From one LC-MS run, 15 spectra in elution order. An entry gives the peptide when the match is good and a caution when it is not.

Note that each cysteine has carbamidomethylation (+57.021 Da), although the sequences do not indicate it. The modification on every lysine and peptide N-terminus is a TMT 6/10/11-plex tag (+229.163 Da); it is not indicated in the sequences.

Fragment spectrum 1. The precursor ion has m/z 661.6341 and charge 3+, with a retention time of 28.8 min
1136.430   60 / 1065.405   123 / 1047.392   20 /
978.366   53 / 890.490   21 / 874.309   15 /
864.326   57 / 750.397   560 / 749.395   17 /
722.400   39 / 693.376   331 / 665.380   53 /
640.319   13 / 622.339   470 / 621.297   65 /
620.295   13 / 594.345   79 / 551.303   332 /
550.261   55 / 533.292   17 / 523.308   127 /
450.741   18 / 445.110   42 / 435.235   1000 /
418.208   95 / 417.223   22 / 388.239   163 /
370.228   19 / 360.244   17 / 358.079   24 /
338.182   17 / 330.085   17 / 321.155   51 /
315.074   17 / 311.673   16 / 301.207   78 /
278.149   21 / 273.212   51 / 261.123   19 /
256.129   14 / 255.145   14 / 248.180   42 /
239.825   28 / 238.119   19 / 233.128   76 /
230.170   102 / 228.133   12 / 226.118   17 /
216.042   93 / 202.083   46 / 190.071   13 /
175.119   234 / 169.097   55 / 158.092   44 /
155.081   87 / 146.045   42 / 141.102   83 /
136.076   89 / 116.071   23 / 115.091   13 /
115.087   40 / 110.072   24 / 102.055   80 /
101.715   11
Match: ASYAAGPASNY(ph)ADPYR (prob. 0.99)
Modified residues: phosphorylation on Y11; Precursor mass error: +1.5 ppm; Explained intensity: 91%; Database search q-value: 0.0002
Marked peaks:
435.235 → y3
750.397 → b6
622.339 → b4
551.303 → b3
693.376 → b5
175.119 → y1
388.239 → b2
523.308 → a3
1065.405 → y8
230.170 → cleaved tag
418.208 → y3-17
216.042 → imm(Y(ph))
136.076 → imm(Y)
155.081 → internal GP
141.102 → internal PA-28
594.345 → a4
301.207 → b1
233.128 → internal PY-28
621.297 → y5
1136.430 → y9
864.326 → y6
550.261 → y4
169.097 → internal PA
978.366 → y7
665.380 → a5
321.155 → y2-17
273.212 → a1
202.083 → internal SN
158.092 → y1-17
445.110 → internal SNY(ph)
722.400 → a6
358.079 → internal NY(ph)
417.223 → y3-18
1047.392 → y8-18
238.119 → internal PAS-18
261.123 → internal PY
370.228 → b2-18
360.244 → a2
533.292 → b3-18
330.085 → internal NY(ph)-28
338.182 → y2
315.074 → internal Y(ph)A
226.118 → internal AGP
256.129 → internal PAS

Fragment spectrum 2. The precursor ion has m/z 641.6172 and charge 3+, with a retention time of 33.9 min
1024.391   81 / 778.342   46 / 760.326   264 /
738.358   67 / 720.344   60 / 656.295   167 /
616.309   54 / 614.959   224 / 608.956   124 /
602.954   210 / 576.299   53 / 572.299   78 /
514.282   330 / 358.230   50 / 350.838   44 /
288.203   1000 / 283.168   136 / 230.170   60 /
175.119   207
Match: QSS(ph)PPRNNY(ph)SDLR (prob. 0.70); QSS(ph)PPRNNYS(ph)DLR (prob. 0.10); QS(ph)SPPRNNY(ph)SDLR (prob. 0.05)
Marked peaks under the best match:
288.203 → y2
514.282 → b3-98
175.119 → y1
656.295 → y10^2+
608.956 → parent-98^3+
230.170 → cleaved tag
358.230 → b1

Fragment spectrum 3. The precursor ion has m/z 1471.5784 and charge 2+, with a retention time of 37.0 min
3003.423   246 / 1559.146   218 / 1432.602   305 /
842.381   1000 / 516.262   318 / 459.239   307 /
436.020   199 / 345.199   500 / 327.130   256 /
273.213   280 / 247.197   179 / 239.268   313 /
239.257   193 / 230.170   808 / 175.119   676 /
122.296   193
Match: DGGGPGGDYAAMGACPASEQGY(ph)EEMR (prob. 0.25); DGGGPGGDY(ph)AAMGACPASEQGYEEMR (prob. 0.20); DGGGPGGDYAAMGACPAS(ph)EQGYEEMR (prob. 0.15); something unlisted (prob. 0.40)
Marked peaks under the best match:
842.381 → b8
230.170 → cleaved tag
175.119 → y1
345.199 → b1
516.262 → b4
459.239 → b3
327.130 → internal PGGD

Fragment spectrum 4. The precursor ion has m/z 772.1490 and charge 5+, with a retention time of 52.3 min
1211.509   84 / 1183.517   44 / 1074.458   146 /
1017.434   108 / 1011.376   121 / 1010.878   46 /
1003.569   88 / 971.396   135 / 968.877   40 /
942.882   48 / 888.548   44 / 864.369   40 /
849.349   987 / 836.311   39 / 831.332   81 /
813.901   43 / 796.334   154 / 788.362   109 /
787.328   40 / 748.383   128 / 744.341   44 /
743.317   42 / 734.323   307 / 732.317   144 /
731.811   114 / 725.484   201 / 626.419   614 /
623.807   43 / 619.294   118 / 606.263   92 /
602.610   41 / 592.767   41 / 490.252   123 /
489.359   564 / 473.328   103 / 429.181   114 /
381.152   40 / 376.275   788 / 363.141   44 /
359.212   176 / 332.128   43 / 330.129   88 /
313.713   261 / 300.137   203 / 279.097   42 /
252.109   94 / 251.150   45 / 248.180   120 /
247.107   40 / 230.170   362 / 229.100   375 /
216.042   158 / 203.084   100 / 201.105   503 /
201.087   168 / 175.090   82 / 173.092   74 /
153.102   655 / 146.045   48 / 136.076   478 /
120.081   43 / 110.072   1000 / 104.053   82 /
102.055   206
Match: EMEDDPAGHHNEY(ph)EGIPMAEEYDYVHLK (prob. 0.90); EMEDDPAGHHNEYEGIPMAEEY(ph)DYVHLK (prob. 0.10)
Modified residues: phosphorylation on Y13; Precursor mass error: +6.4 ppm; Explained intensity: 85%
Marked peaks under the best match:
110.072 → imm(H)
849.349 → b5
376.275 → y1
626.419 → y3
489.359 → y2
201.105 → internal PM-28
136.076 → imm(Y)
229.100 → internal PM
230.170 → cleaved tag
734.323 → b4
313.713 → y3^2+
102.055 → imm(E)
300.137 → internal PMA
725.484 → y4
359.212 → b1
201.087 → internal AE
216.042 → imm(Y(ph))
796.334 → b12^2+
1074.458 → b8
732.317 → b11^2+ isotope
748.383 → y10^2+
490.252 → b2
619.294 → b3
429.181 → internal PMAE
731.811 → b11^2+
1017.434 → b7
203.084 → internal MA
252.109 → internal HN
606.263 → b9^2+
1003.569 → y6
330.129 → internal AEE
1211.509 → b9
175.090 → internal MA-28
104.053 → imm(M)
831.332 → b5-18
173.092 → internal AE-28
1010.878 → b15^2+
251.150 → internal HL
888.548 → y5
1183.517 → a9
363.141 → internal HNE-18
813.901 → y11^2+
332.128 → internal MAE
279.097 → internal YD
787.328 → b12-18^2+
381.152 → internal HNE

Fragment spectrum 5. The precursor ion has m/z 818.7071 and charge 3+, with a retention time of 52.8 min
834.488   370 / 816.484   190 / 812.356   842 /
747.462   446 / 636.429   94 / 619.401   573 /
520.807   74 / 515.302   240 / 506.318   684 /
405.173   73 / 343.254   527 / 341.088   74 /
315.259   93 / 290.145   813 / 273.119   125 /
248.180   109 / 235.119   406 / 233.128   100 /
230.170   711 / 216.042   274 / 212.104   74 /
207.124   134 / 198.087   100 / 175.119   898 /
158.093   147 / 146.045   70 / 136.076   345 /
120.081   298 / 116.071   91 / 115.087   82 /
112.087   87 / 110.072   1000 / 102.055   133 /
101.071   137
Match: LYLQSPHSY(ph)EDPYFDDR (prob. 0.75); LYLQSPHS(ph)YEDPYFDDR (prob. 0.10)
Marked peaks under the best match:
110.072 → imm(H)
175.119 → y1
812.356 → y6
290.145 → y2
230.170 → cleaved tag
506.318 → b2
619.401 → b3
343.254 → b1
747.462 → b4
235.119 → internal PH
834.488 → b5
136.076 → imm(Y)
120.081 → imm(F)
216.042 → imm(Y(ph))
816.484 → b5-18
158.093 → y1-17
101.071 → imm(Q)
207.124 → internal PH-28
102.055 → imm(E)
273.119 → y2-17
315.259 → a1
112.087 → imm(R-17)
405.173 → y3

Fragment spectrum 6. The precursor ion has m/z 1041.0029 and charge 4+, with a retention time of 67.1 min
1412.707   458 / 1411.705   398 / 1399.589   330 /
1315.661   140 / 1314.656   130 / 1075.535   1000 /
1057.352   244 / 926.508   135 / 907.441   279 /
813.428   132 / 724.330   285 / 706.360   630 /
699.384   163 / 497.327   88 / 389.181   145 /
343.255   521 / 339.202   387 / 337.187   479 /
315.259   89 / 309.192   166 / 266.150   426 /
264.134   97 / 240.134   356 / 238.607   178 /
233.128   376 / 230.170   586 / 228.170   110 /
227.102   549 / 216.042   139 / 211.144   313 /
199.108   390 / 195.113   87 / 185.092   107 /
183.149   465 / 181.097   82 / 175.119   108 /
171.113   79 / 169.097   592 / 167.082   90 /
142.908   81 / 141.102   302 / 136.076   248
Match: LPGSDNLY(ph)DDPYQPEITPSPLQPPAAPAPTSTTSSAR (prob. 0.85); something unlisted (prob. 0.15)
Modified residues: phosphorylation on Y8; Precursor mass error: -0.1 ppm; Explained intensity: 62%; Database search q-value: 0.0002
Marked peaks:
1075.535 → y11
706.360 → y15^2+
230.170 → cleaved tag
343.255 → b1
337.187 → internal PPAA
1412.707 → y15 isotope
266.150 → internal PPA
1411.705 → y15
339.202 → internal PLQ
240.134 → internal PAA
1399.589 → b10
907.441 → y9
136.076 → imm(Y)
699.384 → b5
389.181 → internal PYQ
1315.661 → y14 isotope
216.042 → imm(Y(ph))
926.508 → b7
813.428 → b6
1314.656 → y14
175.119 → y1
315.259 → a1
497.327 → b3

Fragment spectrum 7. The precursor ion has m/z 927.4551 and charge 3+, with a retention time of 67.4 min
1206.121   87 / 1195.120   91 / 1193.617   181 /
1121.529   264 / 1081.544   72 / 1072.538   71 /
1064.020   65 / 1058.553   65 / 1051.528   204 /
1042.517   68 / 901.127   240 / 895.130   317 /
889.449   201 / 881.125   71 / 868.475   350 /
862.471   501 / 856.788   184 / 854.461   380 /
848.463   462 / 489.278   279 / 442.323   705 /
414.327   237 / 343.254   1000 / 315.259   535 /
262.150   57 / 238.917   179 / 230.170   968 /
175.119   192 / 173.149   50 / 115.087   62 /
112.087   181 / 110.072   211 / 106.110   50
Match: LVPT(ph)GPTHREPS(ph)PVRYDNLSR (prob. 0.25); LVPT(ph)GPTHREPSPVRY(ph)DNLSR (prob. 0.25); LVPTGPTHREPS(ph)PVRY(ph)DNLSR (prob. 0.25); LVPTGPT(ph)HREPSPVRY(ph)DNLSR (prob. 0.05); something unlisted (prob. 0.20)
Marked peaks under the best match:
343.254 → b1
230.170 → cleaved tag
442.323 → b2
315.259 → a1
489.278 → y4
414.327 → a2
110.072 → imm(H)
175.119 → y1
112.087 → imm(R-17)
262.150 → y2

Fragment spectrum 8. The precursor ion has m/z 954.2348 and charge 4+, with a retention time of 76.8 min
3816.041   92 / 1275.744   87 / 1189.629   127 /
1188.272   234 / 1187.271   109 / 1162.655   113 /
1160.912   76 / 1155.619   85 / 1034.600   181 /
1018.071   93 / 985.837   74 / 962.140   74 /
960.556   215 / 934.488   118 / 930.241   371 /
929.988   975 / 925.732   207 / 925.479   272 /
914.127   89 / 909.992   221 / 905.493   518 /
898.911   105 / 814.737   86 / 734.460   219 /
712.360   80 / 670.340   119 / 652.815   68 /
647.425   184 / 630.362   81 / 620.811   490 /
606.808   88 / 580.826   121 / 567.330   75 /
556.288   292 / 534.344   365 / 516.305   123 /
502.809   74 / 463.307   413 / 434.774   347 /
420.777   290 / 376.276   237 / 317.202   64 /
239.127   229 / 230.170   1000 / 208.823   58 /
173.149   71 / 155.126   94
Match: SKGHY(ph)EVTGS(ph)DDETGKLQGSGVSLASK (prob. 0.45); SKGHY(ph)EVT(ph)GSDDETGKLQGSGVSLASK (prob. 0.35); SKGHYEVT(ph)GS(ph)DDETGKLQGSGVSLASK (prob. 0.20)
Marked peaks under the best match:
230.170 → cleaved tag
620.811 → b6^2+
463.307 → y2
534.344 → y3
434.774 → b4^2+
556.288 → b5^2+
376.276 → y1
734.460 → y5
960.556 → y15^2+
647.425 → y4
1034.600 → y9
670.340 → b7^2+
1162.655 → y10
898.911 → b12-98^2+
1018.071 → y16^2+
1275.744 → y11
712.360 → b8-17^2+
317.202 → b1

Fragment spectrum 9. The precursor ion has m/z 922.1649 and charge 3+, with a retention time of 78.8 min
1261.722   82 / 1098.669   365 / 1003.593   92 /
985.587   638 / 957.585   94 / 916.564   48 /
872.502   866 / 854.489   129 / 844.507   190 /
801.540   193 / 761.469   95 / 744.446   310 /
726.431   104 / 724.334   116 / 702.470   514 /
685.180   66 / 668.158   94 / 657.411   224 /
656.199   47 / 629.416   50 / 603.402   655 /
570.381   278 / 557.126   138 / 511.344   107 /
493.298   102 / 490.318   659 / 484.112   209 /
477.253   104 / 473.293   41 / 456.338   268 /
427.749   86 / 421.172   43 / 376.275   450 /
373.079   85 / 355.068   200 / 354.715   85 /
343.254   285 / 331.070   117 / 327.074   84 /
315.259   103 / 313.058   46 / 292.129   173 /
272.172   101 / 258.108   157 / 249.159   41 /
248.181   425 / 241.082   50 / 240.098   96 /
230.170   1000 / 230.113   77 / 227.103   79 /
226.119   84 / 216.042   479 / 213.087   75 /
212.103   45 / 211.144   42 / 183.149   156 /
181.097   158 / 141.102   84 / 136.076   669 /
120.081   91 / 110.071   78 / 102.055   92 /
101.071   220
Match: LINSSQLLYQEY(ph)SDVVLNK (prob. 0.70); LINSSQLLY(ph)QEYSDVVLNK (prob. 0.10); something unlisted (prob. 0.20)
Marked peaks under the best match:
230.170 → cleaved tag
872.502 → b6
136.076 → imm(Y)
490.318 → y2
603.402 → y3
985.587 → b7
702.470 → y4
216.042 → imm(Y(ph))
376.275 → y1
1098.669 → b8
744.446 → b5
343.254 → b1
570.381 → b3
456.338 → b2
657.411 → b4
101.071 → imm(Q)
355.068 → internal EY(ph)-18
801.540 → y5
844.507 → a6
292.129 → internal YQ
258.108 → internal QE
854.489 → b6-18
331.070 → internal Y(ph)S
726.431 → b5-18
315.259 → a1
493.298 → y7-18^2+
240.098 → internal QE-18
957.585 → a7
1003.593 → y7
102.055 → imm(E)
373.079 → internal EY(ph)
230.113 → internal QE-28
629.416 → a4
916.564 → y6
313.058 → internal Y(ph)S-18
421.172 → internal YQE
473.293 → y2-17

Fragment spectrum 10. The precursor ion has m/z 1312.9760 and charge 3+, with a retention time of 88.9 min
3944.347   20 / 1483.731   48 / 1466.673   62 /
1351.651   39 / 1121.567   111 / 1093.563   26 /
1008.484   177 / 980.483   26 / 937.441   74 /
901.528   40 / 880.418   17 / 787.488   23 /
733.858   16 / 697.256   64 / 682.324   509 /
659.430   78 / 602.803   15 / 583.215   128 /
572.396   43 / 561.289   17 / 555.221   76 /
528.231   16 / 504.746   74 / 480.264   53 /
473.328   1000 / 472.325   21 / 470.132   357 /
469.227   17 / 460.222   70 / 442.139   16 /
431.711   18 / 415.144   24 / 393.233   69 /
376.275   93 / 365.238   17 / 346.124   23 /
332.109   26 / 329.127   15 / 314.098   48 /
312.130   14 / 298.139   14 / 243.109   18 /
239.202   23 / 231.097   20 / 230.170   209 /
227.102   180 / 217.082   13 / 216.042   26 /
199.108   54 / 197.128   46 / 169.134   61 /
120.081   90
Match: YSSDPTGALTEDSIDDTFLPVPEY(ph)INQSVPK (prob. 0.99)
Modified residues: phosphorylation on Y24; Precursor mass error: +1.3 ppm; Explained intensity: 90%; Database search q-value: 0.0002
Marked peaks:
473.328 → y2
682.324 → b4
470.132 → internal PEY(ph)
230.170 → cleaved tag
227.102 → internal PE
1008.484 → b8
583.215 → internal PEY(ph)I
1121.567 → b9
376.275 → y1
120.081 → imm(F)
659.430 → y4
937.441 → b7
393.233 → b1
697.256 → internal PEY(ph)IN
1466.673 → b12
169.134 → internal PV-28
199.108 → internal PT
480.264 → b2
1483.731 → y10
314.098 → internal EDS-18
197.128 → internal PV
572.396 → y3
901.528 → y6
1351.651 → b11
332.109 → internal EDS
980.483 → a8
216.042 → imm(Y(ph))
1093.563 → a9
787.488 → y5
346.124 → internal TED
231.097 → internal TE
243.109 → internal NQ
365.238 → a1
880.418 → b6
733.858 → y10-17^2+
217.082 → internal DT

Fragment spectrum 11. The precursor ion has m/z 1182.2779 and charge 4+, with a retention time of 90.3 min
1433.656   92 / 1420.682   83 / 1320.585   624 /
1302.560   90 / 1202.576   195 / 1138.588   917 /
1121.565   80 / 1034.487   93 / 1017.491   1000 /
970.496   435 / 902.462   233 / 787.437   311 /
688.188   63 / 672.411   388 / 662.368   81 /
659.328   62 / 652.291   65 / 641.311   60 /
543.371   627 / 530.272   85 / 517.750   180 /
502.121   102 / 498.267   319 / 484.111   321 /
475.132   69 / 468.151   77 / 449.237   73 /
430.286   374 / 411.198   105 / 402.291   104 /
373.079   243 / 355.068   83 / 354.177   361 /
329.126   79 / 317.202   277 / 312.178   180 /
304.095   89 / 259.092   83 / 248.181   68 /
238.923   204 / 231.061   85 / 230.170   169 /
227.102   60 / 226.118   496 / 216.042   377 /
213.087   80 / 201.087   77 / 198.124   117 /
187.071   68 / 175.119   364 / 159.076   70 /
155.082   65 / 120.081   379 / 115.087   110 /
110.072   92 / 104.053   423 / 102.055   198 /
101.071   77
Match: SLLEDDDM(ox)GDLVDAEEY(ph)LVPQQGFFCPDPAPGAGGM(ox)VHHR (prob. 0.45); SLLEDDDMGDLVDAEEY(ph)LVP(ox)QQGFFCPDPAPGAGGM(ox)VHHR (prob. 0.20); SLLEDDDMGDLVDAEEY(ph)LVPQQGFFCP(ox)DPAPGAGGM(ox)VHHR (prob. 0.20); something unlisted (prob. 0.15)
Marked peaks under the best match:
1017.491 → b7
1138.588 → y12-64
543.371 → b3
226.118 → internal PQ
970.496 → y10-64
104.053 → imm(M)
672.411 → b4
120.081 → imm(F)
216.042 → imm(Y(ph))
430.286 → b2
175.119 → y1
354.177 → internal PQQ
484.111 → internal EEY(ph)-18
787.437 → b5
317.202 → b1
373.079 → internal EY(ph)
902.462 → b6
102.055 → imm(E)
1202.576 → y12
312.178 → y2
517.750 → y10^2+
230.170 → cleaved tag
198.124 → internal PQ-28
411.198 → internal PQQG
402.291 → a2
502.121 → internal EEY(ph)
1034.487 → y10
110.072 → imm(H)
231.061 → internal DD
355.068 → internal EY(ph)-18
259.092 → internal EE
213.087 → internal PD
201.087 → internal AE
101.071 → imm(Q)
449.237 → y3
159.076 → internal DA-28
475.132 → internal EDDD
187.071 → internal DA
155.082 → internal PG

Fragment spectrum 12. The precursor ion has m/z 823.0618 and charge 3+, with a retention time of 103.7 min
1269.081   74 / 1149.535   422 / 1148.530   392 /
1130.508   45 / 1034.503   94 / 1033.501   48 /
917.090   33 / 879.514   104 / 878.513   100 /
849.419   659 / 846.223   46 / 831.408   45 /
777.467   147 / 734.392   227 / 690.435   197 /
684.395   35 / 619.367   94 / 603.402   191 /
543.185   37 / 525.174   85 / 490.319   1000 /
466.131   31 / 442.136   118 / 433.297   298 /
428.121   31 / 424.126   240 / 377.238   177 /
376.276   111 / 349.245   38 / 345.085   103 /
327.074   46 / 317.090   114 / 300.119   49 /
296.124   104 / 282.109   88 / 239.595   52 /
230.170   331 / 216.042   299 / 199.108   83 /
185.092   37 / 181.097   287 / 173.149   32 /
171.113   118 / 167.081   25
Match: FLEDDPSDPTY(ph)TSSLGGK (prob. 0.65); FLEDDPSDPT(ph)YTSSLGGK (prob. 0.30)
Marked peaks under the best match:
490.319 → b2
849.419 → b5
1149.535 → b8 isotope
1148.530 → b8
230.170 → cleaved tag
216.042 → imm(Y(ph))
433.297 → y2
181.097 → internal PT-18
424.126 → internal PTY(ph)-18
734.392 → b4
690.435 → y5
603.402 → y4
377.238 → b1
777.467 → y6
442.136 → internal PTY(ph)
171.113 → internal LG
317.090 → internal TY(ph)-28
376.276 → y1
879.514 → y7 isotope
345.085 → internal TY(ph)
878.513 → y7
619.367 → b3
282.109 → internal DPS-18
199.108 → internal PT
300.119 → internal DPS
1033.501 → b7
327.074 → internal TY(ph)-18
831.408 → b5-18
349.245 → a1
185.092 → internal PS
543.185 → internal PTY(ph)T
167.081 → internal PS-18

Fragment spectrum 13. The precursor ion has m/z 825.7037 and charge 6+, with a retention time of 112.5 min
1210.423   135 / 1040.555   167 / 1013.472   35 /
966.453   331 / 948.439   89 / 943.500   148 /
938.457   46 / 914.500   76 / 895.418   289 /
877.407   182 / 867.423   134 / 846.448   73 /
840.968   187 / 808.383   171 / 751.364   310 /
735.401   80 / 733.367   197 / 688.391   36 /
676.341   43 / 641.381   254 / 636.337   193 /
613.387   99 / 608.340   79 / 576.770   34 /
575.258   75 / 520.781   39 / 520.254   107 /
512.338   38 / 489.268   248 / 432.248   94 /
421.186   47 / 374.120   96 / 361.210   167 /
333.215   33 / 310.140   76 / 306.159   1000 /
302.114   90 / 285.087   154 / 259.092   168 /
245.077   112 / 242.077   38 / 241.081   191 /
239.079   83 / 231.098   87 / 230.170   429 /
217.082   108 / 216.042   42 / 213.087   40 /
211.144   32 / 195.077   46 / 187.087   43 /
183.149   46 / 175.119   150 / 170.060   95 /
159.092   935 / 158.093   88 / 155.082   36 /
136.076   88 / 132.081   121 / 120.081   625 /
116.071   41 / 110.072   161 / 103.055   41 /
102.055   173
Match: MAGFDGSAWDEEEEEPPDHQYY(ph)NDFPGKEPPLGGVVDMR (prob. 0.50); MAGFDGSAWDEEEEEPPDHQY(ph)YNDFPGKEPPLGGVVDMR (prob. 0.50)
Marked peaks under the best match:
306.159 → y2
159.092 → imm(W)
120.081 → imm(F)
230.170 → cleaved tag
966.453 → b8
751.364 → b5
895.418 → b7
641.381 → internal PGKE
489.268 → b3
733.367 → y7
636.337 → b4
241.081 → internal EE-18
840.968 → y14^2+
877.407 → b7-18
102.055 → imm(E)
808.383 → b6
259.092 → internal EE
1040.555 → y10
361.210 → b1
110.072 → imm(H)
175.119 → y1
943.500 → y9
867.423 → a7
245.077 → internal DE
217.082 → internal DE-28
520.254 → y4
374.120 → internal DEE
432.248 → b2
302.114 → internal WD
948.439 → y22^3+
158.093 → y1-17
136.076 → imm(Y)
231.098 → internal EE-28
608.340 → a4
914.500 → y15^2+
310.140 → internal PPD
575.258 → internal PPDHQ
846.448 → y8
421.186 → y3
183.149 → internal PL-28
938.457 → a8
676.341 → y6
216.042 → imm(Y(ph))
213.087 → internal PD
520.781 → y10^2+
512.338 → internal PGK
155.082 → internal PG
333.215 → a1
211.144 → internal PL

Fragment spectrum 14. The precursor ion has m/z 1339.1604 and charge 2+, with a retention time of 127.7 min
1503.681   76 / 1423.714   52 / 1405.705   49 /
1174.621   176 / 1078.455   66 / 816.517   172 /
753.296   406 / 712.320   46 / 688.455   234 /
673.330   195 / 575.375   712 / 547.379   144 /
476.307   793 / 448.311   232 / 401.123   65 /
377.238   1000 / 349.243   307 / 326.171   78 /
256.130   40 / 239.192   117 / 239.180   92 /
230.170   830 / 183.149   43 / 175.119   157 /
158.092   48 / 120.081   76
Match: FVVIQNEDLGPASPLDSTFY(ph)R (prob. 0.60); FVVIQNEDLGPAS(ph)PLDSTFYR (prob. 0.20); FVVIQNEDLGPASPLDST(ph)FYR (prob. 0.05); something unlisted (prob. 0.15)
Marked peaks under the best match:
377.238 → b1
230.170 → cleaved tag
476.307 → b2
575.375 → b3
753.296 → y5
349.243 → a1
688.455 → b4
448.311 → a2
1174.621 → b8
816.517 → b5
175.119 → y1
547.379 → a3
326.171 → internal PLD
1503.681 → y13
120.081 → imm(F)
1078.455 → y8
401.123 → y2-17
158.092 → y1-17
256.130 → internal PAS

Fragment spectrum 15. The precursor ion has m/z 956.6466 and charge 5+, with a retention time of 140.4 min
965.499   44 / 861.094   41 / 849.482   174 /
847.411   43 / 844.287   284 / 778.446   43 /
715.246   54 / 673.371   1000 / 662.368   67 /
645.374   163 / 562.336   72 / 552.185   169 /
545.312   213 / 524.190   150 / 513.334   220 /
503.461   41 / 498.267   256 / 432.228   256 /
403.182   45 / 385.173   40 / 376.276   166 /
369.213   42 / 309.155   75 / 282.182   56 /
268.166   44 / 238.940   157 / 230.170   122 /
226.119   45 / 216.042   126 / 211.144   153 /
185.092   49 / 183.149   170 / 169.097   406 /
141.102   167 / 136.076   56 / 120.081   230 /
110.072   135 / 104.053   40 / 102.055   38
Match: SDLQPPNY(ph)YEVMEFDPLAPAVTTEAIY(ph)EEIDAHQHK (prob. 0.15); SDLQPPNYY(ph)EVMEFDPLAPAVTTEAIY(ph)EEIDAHQHK (prob. 0.15); SDLQPPNY(ph)Y(ph)EVMEFDPLAPAVTTEAIYEEIDAHQHK (prob. 0.15); something unlisted (prob. 0.55)
Marked peaks under the best match:
673.371 → b4
169.097 → internal AP
844.287 → internal PPNY(ph)YE
432.228 → b2
120.081 → imm(F)
513.334 → y2
545.312 → b3
849.482 → y5
183.149 → internal PL-28
552.185 → internal PPNY(ph)
141.102 → internal AP-28
376.276 → y1
645.374 → a4
211.144 → internal PL
110.072 → imm(H)
216.042 → imm(Y(ph))
230.170 → cleaved tag
309.155 → internal PPN
282.182 → internal PLA
136.076 → imm(Y)
715.246 → internal PPNY(ph)Y
226.119 → internal QP
403.182 → internal HQH
268.166 → internal PAV
778.446 → y4
369.213 → internal PAVT
104.053 → imm(M)
102.055 → imm(E)

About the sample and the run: Origin (species): Homo sapiens. Experimental condition: material: epithelial cells; health: HER2-positive breast cancer; extract: phosphotyrosine immunoprecipitation and IMAC phosphopeptide enrichment. Cleavage enzyme: trypsin. Instrument: Q Exactive; fragmentation: HCD.